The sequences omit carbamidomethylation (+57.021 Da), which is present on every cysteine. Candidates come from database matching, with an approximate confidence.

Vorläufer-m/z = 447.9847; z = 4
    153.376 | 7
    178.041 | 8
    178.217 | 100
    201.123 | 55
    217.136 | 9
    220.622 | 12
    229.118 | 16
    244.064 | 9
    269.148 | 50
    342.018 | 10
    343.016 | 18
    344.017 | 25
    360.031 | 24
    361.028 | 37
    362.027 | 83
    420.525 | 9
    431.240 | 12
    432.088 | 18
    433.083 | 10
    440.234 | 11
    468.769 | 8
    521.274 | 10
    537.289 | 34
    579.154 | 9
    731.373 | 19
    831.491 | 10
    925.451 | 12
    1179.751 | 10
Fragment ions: y3+ at 440.234, y3++ at 220.622, y4+ at 537.289, y4++ at 269.148, y11++ at 731.373, b2+ at 229.118, a2+ at 201.123
Sequence: DLVSK[GG]MLHVDPHQR
ID confidence: probable
PTMs: a diglycine remnant of ubiquitin on K5 | Elemental formula: C76H125N25O23S | Theoretical neutral mass: 1787.9101 Da | Intensity explained: 31% | Bonds covered: 4 of 13 | Neutral mass: 1787.910 Da | Order not shown by the fragments: D1-L2, S4-D10, H12-R14

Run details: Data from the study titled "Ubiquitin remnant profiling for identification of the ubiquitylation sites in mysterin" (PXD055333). Taxon: Homo sapiens. The sample: strain: HEK293T; material: cells; extract: K-ε-GG ubiquitin remnant peptide enrichment. Proteolytic enzyme: trypsin. For these measurements the instrument was Orbitrap Fusion Lumos and fragmentation was done by HCD.